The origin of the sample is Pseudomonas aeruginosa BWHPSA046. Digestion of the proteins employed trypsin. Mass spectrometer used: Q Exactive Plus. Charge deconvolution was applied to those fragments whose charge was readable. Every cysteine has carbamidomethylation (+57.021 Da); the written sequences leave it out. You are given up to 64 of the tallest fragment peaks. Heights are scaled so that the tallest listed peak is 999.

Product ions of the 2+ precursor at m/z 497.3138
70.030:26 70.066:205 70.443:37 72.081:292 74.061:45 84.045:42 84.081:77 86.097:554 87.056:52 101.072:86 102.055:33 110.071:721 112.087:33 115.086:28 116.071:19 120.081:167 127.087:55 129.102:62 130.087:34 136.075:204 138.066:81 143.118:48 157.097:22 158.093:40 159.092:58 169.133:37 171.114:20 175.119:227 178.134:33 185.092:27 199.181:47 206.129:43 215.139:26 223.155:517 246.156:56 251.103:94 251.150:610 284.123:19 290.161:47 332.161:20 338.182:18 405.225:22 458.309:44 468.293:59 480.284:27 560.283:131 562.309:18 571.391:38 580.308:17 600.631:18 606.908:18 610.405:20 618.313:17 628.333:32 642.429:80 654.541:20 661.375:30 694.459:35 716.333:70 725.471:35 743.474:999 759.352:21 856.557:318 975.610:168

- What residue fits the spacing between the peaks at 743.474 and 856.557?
  The residue mass of leucine or isoleucine (L/I) is 113.084, which matches the gap of 113.083.

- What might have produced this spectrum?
  HLTAIGLLR
Assignment confidence: 99%
Other candidates: nothing close

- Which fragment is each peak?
  T immonium 74.061
L/I immonium 86.097
H immonium 110.071
R-NH3 immonium 112.087
internal IG-CO 143.118
y1-NH3 158.093
internal IG 171.114
y1 175.119
internal LT 215.139
a2 223.155
b2 251.150
b4-H2O 405.225
y4 458.309
y5 571.391
y6 642.429
y7-H2O 725.471
y7 743.474
y8 856.557